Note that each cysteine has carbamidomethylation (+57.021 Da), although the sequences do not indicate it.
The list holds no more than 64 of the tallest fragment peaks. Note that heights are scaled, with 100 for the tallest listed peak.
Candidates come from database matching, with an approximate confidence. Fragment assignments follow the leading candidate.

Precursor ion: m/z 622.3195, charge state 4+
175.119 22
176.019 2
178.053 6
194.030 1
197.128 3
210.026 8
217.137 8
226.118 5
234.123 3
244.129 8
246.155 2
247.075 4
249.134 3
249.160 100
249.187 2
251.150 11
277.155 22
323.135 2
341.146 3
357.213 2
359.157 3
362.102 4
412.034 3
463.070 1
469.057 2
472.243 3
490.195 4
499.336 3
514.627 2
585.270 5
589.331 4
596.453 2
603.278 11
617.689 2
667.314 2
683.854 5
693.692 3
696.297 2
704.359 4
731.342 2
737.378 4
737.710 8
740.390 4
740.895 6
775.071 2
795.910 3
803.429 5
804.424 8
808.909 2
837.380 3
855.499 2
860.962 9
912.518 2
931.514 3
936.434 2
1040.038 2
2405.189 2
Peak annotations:
175.119 y1+ +R
499.336 y4+ +PVK
683.854 y10++
740.390 y11++ +L
804.424 y12++ +Q
860.962 y13++ +L
1040.038 y16++ +DDK
693.692 y16+++
737.378 y17+++ +M
775.071 y18+++ +L
277.155 b2+ +YL
912.518 y7-NH3+
795.910 y12-NH3++
249.160 a2+
197.128 internal-PV
244.129 internal-DK
247.075 internal-MD
357.213 internal-DKL
359.157 internal-DDK
362.102 internal-MDD
472.243 internal-DDKL
490.195 internal-MDDK
737.710 y17+++ isotope
740.895 y11++ isotope
Candidates:
1. YLMDDKLQLCNYHHRPVKR 99%
Mass error: +0.7 ppm | Bonds covered: 9 of 18 | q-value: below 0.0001 | Source protein: Uncharacterized protein (LtaPh_2830000, A0A640KL84) | Neutral mass: 2485.249 Da | Order not shown by the fragments: D4-K6, C10-R15, P16-K18

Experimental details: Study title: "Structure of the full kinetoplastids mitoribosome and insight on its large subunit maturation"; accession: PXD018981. Species in the dataset: Leishmania tarentolae and Trypanosoma cruzi cruzi. Peptides were produced with trypsin as the protease. Spectra were recorded on Q Exactive using HCD fragmentation.